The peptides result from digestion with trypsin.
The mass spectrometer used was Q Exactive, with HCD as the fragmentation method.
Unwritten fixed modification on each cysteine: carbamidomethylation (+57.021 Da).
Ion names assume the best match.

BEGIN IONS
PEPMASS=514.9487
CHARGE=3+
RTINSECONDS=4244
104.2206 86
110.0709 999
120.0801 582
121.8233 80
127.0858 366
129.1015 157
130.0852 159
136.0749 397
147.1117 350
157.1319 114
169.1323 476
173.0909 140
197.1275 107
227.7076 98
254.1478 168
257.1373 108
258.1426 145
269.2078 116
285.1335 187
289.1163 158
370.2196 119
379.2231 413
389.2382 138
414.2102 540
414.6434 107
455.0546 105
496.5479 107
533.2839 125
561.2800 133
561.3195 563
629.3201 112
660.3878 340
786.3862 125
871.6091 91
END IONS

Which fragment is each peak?
mz,ion
147.1117,y1 +K
389.2382,y3 +LE
561.3195,y5 +TA
660.3878,y6 +V
379.2231,y7++ +P
414.2102,b3 +IYH
561.2800,b4 +F
786.3862,b7 +PAG
129.1015,y1-H2O
130.0852,y1-NH3
258.1426,y2-H2O
370.2196,y7-H2O++
533.2839,a4
169.1323,PV-CO internal
173.0909,TA internal
197.1275,PV internal
254.1478,GPV internal
257.1373,HF-CO internal
285.1335,HF internal
110.0709,Imm-H
120.0801,Imm-F
136.0749,Imm-Y

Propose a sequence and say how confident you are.
IYHFPAGPVTALEK 99%

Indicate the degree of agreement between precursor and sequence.
The error is 0.0 ppm, given a calculated m/z of 514.9487.